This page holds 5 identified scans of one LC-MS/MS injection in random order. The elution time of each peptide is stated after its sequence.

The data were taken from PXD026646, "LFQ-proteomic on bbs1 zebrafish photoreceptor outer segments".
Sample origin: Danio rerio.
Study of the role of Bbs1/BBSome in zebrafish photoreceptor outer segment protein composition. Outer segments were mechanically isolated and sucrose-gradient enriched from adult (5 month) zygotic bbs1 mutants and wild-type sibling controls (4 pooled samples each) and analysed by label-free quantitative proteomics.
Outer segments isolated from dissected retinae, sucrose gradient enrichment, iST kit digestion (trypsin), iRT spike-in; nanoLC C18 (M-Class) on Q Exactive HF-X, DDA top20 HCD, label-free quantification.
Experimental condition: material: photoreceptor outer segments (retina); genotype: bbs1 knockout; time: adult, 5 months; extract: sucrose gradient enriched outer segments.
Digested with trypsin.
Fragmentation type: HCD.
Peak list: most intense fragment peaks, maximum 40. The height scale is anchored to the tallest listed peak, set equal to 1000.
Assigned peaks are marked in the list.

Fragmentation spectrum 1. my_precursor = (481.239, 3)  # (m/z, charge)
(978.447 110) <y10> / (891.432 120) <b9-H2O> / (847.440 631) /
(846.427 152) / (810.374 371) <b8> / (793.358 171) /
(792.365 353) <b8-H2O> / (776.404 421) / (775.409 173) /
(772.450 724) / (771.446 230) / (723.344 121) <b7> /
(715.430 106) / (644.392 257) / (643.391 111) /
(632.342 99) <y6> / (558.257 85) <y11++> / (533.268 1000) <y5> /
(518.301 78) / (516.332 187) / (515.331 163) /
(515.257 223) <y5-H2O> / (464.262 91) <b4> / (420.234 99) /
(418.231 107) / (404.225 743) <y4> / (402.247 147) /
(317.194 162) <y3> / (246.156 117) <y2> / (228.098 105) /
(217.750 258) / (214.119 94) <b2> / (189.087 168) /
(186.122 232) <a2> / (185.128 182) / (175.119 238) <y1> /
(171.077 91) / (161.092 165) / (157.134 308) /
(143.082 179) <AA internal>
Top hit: NVIHGSDSVESAAR
Est. probability: 99%
Recorded at 25.6 min

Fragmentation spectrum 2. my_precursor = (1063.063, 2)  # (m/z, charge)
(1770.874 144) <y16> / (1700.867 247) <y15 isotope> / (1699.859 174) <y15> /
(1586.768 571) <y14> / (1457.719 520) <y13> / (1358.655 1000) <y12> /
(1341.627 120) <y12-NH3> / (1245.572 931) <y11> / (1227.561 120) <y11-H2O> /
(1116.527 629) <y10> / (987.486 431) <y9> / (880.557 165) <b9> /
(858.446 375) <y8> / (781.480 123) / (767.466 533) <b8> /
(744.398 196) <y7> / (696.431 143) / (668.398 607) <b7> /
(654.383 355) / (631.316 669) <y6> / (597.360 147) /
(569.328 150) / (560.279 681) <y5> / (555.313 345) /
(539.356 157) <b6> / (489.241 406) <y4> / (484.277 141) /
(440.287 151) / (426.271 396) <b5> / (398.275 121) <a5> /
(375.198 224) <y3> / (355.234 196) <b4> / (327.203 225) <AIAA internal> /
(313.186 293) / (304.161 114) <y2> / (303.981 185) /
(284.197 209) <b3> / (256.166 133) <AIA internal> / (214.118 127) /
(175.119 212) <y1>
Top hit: VAIAALEVLEEENLAANAER
Est. probability: 99%
Recorded at 98.2 min

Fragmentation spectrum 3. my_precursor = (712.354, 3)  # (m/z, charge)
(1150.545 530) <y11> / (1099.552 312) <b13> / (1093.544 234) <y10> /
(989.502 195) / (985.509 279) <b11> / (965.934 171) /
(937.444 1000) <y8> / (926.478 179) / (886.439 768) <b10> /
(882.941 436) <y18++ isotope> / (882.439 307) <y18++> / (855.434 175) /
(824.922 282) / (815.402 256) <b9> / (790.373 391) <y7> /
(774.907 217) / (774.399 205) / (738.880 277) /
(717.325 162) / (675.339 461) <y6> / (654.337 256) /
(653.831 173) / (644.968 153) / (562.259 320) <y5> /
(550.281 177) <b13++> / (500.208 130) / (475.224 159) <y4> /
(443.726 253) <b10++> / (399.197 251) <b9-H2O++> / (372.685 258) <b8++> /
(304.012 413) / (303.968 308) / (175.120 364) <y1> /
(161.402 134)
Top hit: RGTGGVDTAAVGGVFDISNADR
Est. probability: 99%
Recorded at 72.4 min

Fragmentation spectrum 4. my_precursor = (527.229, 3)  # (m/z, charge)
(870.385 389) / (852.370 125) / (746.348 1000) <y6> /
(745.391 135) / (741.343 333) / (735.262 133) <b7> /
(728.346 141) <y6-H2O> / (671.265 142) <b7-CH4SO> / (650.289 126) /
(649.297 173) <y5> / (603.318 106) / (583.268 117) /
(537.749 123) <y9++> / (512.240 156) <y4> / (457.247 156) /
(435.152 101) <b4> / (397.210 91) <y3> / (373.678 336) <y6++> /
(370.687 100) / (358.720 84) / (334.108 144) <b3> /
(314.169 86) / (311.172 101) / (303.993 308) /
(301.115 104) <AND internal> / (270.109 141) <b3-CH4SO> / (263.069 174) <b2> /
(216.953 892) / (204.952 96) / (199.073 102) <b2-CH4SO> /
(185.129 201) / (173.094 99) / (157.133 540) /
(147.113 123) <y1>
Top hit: M[+15.9949]DATANDVPHDSYK
Est. probability: 99%
Recorded at 24.4 min

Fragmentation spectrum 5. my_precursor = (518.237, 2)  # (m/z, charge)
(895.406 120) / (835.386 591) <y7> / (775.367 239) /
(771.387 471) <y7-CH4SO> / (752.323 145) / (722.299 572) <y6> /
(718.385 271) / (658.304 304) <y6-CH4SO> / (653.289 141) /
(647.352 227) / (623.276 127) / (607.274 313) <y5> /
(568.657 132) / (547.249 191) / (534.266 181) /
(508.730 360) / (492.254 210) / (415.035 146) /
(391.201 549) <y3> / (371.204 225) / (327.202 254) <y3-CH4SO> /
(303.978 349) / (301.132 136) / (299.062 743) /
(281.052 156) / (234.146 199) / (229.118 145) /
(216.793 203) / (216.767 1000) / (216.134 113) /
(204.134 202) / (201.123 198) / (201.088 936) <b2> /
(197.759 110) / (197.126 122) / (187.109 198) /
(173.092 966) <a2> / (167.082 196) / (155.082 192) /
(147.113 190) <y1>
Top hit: AELDDTPM[+15.9949]K
Est. probability: 99%
Recorded at 21.5 min